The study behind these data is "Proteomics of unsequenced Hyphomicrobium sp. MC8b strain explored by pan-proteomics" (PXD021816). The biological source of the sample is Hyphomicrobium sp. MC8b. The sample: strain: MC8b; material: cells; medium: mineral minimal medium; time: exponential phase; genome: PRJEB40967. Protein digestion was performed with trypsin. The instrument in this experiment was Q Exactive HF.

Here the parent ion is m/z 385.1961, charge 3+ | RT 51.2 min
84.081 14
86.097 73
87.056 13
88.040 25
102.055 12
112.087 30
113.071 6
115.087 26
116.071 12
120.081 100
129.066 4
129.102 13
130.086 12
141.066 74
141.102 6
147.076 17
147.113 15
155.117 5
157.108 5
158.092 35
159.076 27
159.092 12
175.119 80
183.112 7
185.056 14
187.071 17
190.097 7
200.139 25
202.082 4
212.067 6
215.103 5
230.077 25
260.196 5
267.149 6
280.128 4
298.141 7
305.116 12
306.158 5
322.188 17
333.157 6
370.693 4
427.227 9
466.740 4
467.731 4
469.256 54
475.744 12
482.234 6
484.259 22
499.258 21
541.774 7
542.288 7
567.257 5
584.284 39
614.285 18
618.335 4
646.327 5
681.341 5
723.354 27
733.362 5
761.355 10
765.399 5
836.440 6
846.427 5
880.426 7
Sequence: ADNIRDFFR (99%)
Mods: none
Precursor error: -1.0 ppm
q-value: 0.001
Order taken from the database: N3-I4
Fragment assignments:
F immonium	120.081
y1	175.119
L/I immonium	86.097
y3	469.256
y4	584.284
y1-NH3	158.092
R-NH3 immonium	112.087
a2	159.076
y5-NH3	723.354
int(DN)	230.077
D immonium	88.040
y7²⁺	484.259
y2	322.188
b2	187.071
N immonium	87.056
y7-NH3²⁺	475.744
y8²⁺	541.774
y6-NH3	836.440
y1-H2O	157.108
y4-NH3	567.257
int(DN-CO)	202.082
y5²⁺	370.693